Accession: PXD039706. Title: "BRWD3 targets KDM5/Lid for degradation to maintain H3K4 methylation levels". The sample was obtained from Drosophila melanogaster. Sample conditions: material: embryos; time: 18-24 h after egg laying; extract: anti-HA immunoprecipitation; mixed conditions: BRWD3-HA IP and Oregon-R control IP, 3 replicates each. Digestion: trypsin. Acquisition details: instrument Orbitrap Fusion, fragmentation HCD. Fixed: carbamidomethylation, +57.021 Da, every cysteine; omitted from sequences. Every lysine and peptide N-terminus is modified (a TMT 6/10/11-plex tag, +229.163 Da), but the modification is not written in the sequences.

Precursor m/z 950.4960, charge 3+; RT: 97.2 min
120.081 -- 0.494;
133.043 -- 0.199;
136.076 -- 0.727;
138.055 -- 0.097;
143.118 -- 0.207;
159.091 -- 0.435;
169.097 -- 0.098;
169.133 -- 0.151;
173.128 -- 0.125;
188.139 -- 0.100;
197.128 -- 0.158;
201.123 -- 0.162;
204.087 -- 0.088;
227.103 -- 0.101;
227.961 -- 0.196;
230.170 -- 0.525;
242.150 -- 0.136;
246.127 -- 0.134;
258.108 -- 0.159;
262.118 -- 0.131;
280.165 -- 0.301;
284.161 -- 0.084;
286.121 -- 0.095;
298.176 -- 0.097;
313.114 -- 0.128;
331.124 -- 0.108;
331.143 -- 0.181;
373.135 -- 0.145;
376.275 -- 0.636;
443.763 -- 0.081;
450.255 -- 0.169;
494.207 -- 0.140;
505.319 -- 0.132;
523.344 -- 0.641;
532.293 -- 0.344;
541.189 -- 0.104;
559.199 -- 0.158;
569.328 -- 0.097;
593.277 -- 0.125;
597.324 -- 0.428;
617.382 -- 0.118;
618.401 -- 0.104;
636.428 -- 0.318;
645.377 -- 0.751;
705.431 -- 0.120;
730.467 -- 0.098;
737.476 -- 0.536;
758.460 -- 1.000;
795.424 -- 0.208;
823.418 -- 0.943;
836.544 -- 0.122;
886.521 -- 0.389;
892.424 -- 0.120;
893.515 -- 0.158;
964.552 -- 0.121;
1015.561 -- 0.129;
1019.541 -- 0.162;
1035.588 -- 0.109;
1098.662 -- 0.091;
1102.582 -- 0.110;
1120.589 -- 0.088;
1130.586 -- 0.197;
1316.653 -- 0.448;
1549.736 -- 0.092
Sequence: SSQLIQEDADYCLFNVTLFK
Confidence in the match: 99%
Modified residues: only the fixed ones
Elemental formula: C123[13C]8H203N27[15N]2O39S
Theoretical neutral mass: 2848.4723 Da
Error: -2.1 ppm
Matched intensity: 56%
Backbone bonds with an ion: 12 of 19
From protein: V-type proton ATPase subunit C (Vha44, Q9V7N5)
Protein positions: 661-680
Taxon: Drosophila melanogaster
Stretches of unproven order: S1-Q3, A9-D10, Y11-N15
Peak labels: imm(F) 120.081; imm(C(cam)) 133.043; imm(Y) 136.076; VT-CO internal 173.128; VT internal 201.123; whole tag 230.170; QL internal 242.150; QE internal 258.108; FN internal 262.118; QED internal 373.135; y(1) 376.275; y(2) 523.344; b(3) 532.293; a(4) 617.382; y(3) 636.428; b(4) 645.377; a(5) 730.467; y(4) 737.476; b(5) 758.460; y(5) 836.544; b(6) 886.521; b(7) 1015.561; b(8) 1130.586; b(10) 1316.653